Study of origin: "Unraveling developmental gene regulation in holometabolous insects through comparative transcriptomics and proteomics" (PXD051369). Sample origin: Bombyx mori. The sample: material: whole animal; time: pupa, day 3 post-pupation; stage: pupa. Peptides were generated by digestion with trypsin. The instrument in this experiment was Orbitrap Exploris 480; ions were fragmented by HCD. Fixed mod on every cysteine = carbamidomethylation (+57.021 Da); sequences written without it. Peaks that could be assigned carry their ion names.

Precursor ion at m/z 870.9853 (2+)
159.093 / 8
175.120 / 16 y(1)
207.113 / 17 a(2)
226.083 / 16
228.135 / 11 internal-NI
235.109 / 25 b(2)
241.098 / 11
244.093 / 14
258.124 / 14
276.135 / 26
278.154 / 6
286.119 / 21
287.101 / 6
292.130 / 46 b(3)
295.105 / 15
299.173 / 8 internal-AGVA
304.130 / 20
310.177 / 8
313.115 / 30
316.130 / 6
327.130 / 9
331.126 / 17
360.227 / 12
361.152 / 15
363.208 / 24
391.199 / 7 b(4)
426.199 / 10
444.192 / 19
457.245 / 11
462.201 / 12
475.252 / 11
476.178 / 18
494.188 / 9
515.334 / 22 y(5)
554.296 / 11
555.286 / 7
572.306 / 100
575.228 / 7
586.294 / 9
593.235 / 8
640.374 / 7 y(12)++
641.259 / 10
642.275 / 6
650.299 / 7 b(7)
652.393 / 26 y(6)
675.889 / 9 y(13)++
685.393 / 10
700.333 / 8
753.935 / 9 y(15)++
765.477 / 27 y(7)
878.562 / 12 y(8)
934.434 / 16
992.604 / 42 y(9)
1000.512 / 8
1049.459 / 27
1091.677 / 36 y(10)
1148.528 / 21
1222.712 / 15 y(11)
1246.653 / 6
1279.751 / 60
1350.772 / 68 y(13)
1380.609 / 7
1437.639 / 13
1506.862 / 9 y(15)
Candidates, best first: {"YAGVAGMVNILHGLGLR": 0.99}
Mods: none | Calculated mass: 1739.9505 Da | Bond coverage: 12 of 16 | Protein: Saccharopine dehydrogenase (NAD(+), L-glutamate-forming) (A0A8R1WK16) | Location: 157-173 | Organism: Bombyx mori | Measured neutral mass: 1739.956 Da | Residues the ladder does not order: Y1-A2, G13-L16